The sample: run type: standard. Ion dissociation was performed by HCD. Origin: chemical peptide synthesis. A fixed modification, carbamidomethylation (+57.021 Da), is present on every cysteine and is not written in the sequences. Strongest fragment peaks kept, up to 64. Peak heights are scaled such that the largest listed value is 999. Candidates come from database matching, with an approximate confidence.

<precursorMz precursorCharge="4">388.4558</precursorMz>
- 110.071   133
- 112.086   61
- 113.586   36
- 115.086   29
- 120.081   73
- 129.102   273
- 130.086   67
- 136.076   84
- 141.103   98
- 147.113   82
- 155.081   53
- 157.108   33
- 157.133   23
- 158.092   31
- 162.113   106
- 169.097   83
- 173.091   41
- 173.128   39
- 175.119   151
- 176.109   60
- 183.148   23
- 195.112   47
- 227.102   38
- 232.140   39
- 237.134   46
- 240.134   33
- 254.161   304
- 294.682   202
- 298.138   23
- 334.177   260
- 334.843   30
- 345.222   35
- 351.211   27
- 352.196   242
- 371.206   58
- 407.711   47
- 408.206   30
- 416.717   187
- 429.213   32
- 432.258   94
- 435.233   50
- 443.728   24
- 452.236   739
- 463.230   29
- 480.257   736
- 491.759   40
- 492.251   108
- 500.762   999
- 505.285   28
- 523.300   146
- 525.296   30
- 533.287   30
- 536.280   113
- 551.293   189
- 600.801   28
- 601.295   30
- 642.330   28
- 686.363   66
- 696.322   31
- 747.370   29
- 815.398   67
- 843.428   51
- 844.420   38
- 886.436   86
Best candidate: RPPEAPAEDRSLGR
Estimated confidence: confident, 99%
PTMs: none | Elemental formula: C64H107N23O22 | Monoisotopic mass: 1549.7961 Da | Error: -1.3 ppm | Bond coverage: 12 of 13 | Neutral mass: 1549.794 Da
Ions assigned: imm R-NH3 (112.086) | internal-AP-CO (141.103) | y1-H2O+ (157.108) | y1-NH3+ (158.092) | internal-AP (169.097) | y1+ (175.119) | b3++ (176.109) | internal-PP (195.112) | internal-PE (227.102) | y2+ (232.140) | b2-NH3+ (237.134) | internal-APA (240.134) | b2+ (254.161) | y5++ (294.682) | internal-PEA (298.138) | y9+++ (334.177) | y3+ (345.222) | b3+ (351.211) | y6++ (352.196) | y7-H2O++ (407.711) | y7-NH3++ (408.206) | y7++ (416.717) | y4+ (432.258) | y8++ (452.236) | b4-NH3+ (463.230) | b4+ (480.257) | y9-H2O++ (491.759) | y9-NH3++ (492.251) | y9++ (500.762) | a5+ (523.300) | b5-H2O+ (533.287) | y10++ (536.280) | b5+ (551.293) | y11++ (600.801) | y6-NH3+ (686.363) | y7-NH3+ (815.398) | y8-NH3+ (886.436)